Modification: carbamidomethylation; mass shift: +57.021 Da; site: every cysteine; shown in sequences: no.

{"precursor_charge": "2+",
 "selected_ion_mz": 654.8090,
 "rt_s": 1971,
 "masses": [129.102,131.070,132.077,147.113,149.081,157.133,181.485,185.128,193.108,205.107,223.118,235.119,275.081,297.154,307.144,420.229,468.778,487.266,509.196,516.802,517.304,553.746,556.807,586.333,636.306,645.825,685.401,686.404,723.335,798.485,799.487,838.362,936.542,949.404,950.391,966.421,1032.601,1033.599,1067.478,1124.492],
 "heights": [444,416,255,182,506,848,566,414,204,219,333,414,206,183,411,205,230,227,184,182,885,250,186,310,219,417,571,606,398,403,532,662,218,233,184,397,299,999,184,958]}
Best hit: ALGTQDSTDICK [99%]
Elemental formula: C52H89N15O22S | Mass error: +0.5 ppm | Share of listed intensity explained: 37% | Backbone bonds with an ion: 9 of 11 | From protein: Sorting nexin-6 (SNX6, Q9UNH7) | Termini: one end was not made by the enzyme
Fragment matches: 129.102 y_1-H2O; 147.113 y_1; 157.133 a_2; 185.128 b_2; 307.144 y_2; 420.229 y_3; 553.746 y_10-H2O++; 636.306 y_5; 723.335 y_6; 838.362 y_7; 949.404 y_8-NH3; 966.421 y_8; 1067.478 y_9; 1124.492 y_10

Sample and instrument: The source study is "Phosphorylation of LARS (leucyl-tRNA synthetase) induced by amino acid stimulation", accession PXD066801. Sample origin: Homo sapiens. Sample conditions: strain: HEK293T; material: cells; genotype: overexpression of FLAG-tagged LARS; extract: anti-FLAG affinity purification, in-gel digest of LARS band. The protein sample was treated with trypsin for digestion. Spectra from Orbitrap Eclipse.